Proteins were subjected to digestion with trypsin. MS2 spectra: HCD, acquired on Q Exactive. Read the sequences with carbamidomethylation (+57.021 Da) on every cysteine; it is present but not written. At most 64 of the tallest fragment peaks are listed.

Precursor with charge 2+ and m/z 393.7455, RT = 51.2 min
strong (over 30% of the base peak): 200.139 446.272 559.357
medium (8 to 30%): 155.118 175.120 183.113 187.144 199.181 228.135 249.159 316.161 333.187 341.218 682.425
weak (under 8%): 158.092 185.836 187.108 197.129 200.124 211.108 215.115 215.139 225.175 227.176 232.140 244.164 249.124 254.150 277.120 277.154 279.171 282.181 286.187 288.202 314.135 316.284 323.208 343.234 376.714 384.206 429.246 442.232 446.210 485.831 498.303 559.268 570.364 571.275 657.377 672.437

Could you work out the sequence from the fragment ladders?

Precursor m/z 393.7455 at 2+ works out to 785.476 Da neutral mass.

y ladder from the C-terminus, baseline water + proton = 19.018:
y1 175.120: +156.102 = R
y2 232.140: +57.020 = G
y3 333.187: +101.047 = T
y4 446.272: +113.085 = L/I
y5 559.357: +113.085 = L/I
y6 672.437: +113.080 = L/I
From the final y ion to the full peptide (MH+): 114.05 = N

b ions: N-terminus first, starting mass one proton (1.007):
b2 228.135: +227.128 = a gap consistent with A + R, or L/I + N, or Q + V
b3 341.218: +113.083 = L/I

The spectrum is assigned to NLIITGR, calculated mass 785.476 Da. The steps do not tell L from I, so the letters chosen there are not shown by the ladders.

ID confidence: 99%
Peak labels:
- 158.092: y1-NH3
- 175.120: y1
- 187.144: internal-IT-CO
- 197.129: internal-IT-H2O
- 199.181: internal-LI-CO
- 200.139: a2
- 211.108: b2-NH3
- 215.115: y2-NH3
- 215.139: internal-IT
- 227.176: internal-LI
- 228.135: b2
- 232.140: y2
- 316.161: y3-NH3
- 323.208: b3-H2O
- 333.187: y3
- 341.218: b3
- 429.246: y4-NH3
- 446.272: y4
- 559.357: y5
- 672.437: y6